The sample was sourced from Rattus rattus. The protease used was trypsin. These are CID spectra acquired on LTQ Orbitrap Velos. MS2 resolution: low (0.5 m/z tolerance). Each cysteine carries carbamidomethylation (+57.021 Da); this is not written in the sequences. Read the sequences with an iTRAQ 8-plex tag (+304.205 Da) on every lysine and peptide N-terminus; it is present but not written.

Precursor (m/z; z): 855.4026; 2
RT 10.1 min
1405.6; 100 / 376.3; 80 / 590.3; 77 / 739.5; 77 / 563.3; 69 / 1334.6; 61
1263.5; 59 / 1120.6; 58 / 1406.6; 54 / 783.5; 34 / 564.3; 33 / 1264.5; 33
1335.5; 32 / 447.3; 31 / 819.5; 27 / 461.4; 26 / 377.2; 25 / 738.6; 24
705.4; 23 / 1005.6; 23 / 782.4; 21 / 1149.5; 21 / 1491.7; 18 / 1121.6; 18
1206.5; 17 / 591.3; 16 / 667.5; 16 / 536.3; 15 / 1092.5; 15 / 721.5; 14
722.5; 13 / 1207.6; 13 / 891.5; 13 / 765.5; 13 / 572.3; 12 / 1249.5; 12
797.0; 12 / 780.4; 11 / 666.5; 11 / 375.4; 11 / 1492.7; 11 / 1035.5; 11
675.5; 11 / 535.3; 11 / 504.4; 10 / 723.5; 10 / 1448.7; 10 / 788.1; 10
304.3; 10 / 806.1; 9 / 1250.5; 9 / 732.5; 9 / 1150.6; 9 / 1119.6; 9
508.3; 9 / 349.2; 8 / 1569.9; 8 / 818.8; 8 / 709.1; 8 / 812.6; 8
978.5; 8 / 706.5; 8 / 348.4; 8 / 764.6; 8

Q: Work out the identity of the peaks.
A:
ion	m/z
b1+	376.3
y5+	590.3
y15+	1334.6
y14+	1263.5
b11+	1120.6
y14+ 13C	1264.5
y15+ 13C	1335.5
b2+	447.3
b8+	819.5
y4+	461.4
b1+ 13C	377.2
y6+	705.4
b10+	1005.6
y12+	1149.5
b11+ 13C	1121.6
y13+	1206.5
y5+ 13C	591.3
y11+	1092.5
y13+ 13C	1207.6
y8+	891.5
y5-H2O+	572.3
b12+	1249.5
y10+	1035.5
b6+	675.5
b3+	504.4
b14+	1448.7
b12+ 13C	1250.5
b7+	732.5
y12+ 13C	1150.6
y9+	978.5
y6+ 13C	706.5
a1+	348.4

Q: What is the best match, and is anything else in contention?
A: AAGGGGGSGEDEAQSR (confidence 99%)

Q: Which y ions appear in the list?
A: y4, y5, y6, y8, y9, y10, y11, y12, y13, y14 and y15.

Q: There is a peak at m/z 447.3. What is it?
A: Identity of m/z 447.3: b2+ - the first 2 residues (AA), charge 1+.

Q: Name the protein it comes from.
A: Golgi phosphoprotein 3 (Golph3, A0ABK0LJH8, Rattus norvegicus), residues 28 to 43.

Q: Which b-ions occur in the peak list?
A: b1, b2, b3, b6, b7, b8, b10, b11, b12 and b14.